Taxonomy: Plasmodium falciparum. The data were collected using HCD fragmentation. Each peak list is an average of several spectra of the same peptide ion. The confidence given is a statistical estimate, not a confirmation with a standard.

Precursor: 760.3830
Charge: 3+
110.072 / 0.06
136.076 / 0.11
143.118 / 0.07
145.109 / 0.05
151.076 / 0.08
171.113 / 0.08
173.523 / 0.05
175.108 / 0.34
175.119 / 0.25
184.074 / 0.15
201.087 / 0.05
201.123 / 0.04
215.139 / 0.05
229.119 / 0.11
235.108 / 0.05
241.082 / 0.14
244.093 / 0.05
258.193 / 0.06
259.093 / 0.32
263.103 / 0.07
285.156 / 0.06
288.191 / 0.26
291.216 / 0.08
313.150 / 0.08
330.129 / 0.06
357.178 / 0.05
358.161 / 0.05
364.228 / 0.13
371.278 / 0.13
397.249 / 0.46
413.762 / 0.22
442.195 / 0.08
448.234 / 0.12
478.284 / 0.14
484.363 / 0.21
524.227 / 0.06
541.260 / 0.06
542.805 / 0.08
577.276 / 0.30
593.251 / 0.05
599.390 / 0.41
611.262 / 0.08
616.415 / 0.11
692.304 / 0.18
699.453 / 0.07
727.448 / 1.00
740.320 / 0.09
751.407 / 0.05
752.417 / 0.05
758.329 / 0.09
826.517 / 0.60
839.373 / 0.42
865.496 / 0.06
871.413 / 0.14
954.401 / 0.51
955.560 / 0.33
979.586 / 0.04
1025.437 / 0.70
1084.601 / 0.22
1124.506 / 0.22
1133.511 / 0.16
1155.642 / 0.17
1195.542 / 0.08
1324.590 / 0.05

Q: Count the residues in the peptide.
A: Length: 18 residues.

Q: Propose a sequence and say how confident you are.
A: (+144.10)-ILLDQVEEAVADFDEC(+57.02)IR, probability 99%

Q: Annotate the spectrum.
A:
143.118 → int. AV-CO
145.109 → cleaved tag
171.113 → int. AV
175.119 → y1
201.087 → int. EA
201.123 → int. LD-CO
229.119 → int. LD
235.108 → int. DF-CO
241.082 → int. EE-H2O
244.093 → int. DQ
258.193 → b1
259.093 → int. EE
263.103 → int. DF
330.129 → int. EEA
357.178 → int. LDQ
358.161 → int. VEE
371.278 → b2
448.234 → y3
484.363 → b3
577.276 → y4
599.390 → b4
692.304 → y5
699.453 → a5
727.448 → b5
826.517 → b6
839.373 → y6
954.401 → y7
955.560 → b7
1025.437 → y8
1084.601 → b8
1124.506 → y9
1155.642 → b9
1195.542 → y10
1324.590 → y11

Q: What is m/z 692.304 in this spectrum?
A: The identity of the m/z 692.304 peak is y5: the last 5 residues (DECIR), charge 1+.

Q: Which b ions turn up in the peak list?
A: b1, b2, b3, b4, b5, b6, b7, b8 and b9.

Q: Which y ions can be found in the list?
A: y1, y3, y4, y5, y6, y7, y8, y9, y10 and y11.